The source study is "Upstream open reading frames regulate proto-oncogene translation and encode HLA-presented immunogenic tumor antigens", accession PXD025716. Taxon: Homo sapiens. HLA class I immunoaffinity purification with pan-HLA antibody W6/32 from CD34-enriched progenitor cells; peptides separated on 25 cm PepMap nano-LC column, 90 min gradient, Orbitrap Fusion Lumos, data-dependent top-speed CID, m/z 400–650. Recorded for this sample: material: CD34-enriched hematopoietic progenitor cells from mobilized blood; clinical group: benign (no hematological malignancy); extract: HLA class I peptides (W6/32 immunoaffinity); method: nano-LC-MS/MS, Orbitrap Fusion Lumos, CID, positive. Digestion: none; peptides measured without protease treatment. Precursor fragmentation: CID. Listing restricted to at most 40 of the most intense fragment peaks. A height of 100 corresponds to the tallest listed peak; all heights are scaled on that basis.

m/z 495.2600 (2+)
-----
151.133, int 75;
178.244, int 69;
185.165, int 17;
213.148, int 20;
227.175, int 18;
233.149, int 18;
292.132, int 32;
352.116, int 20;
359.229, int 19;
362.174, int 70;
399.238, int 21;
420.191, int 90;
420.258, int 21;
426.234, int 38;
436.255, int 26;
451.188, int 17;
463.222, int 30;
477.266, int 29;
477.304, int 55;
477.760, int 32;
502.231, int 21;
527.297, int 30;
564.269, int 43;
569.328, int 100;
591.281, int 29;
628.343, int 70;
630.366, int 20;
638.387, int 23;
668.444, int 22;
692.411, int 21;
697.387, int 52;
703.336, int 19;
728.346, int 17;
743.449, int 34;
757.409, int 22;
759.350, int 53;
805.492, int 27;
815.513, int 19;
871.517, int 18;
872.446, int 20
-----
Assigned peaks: y3 +PM[Oxidation]V (362.174) | y4 +T (463.222) | y6 +AG (591.281) | b3 +VLW (399.238) | b5 +AG (527.297) | b6 +T (628.343) | y5-H2O (502.231) | y7-H2O (759.350) | a2 (185.165)
Proposed peptides:
1. VLWAGTPM[Oxidation]V: confident
Mods: oxidation on M8
Elemental formula: C46H72N10O12S
Explained intensity: 25%
Cleavages seen: 3 of 8
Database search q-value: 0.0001
Species: Homo sapiens
Neutral mass: 988.505 Da
Residues the ladder does not order: V1-W3, A4-G5, P7-V9
Likely also present: ALITRIFGV [z=2] - b6 (668.444) | y6 (692.411) | y7 (805.492) | b7 (815.513)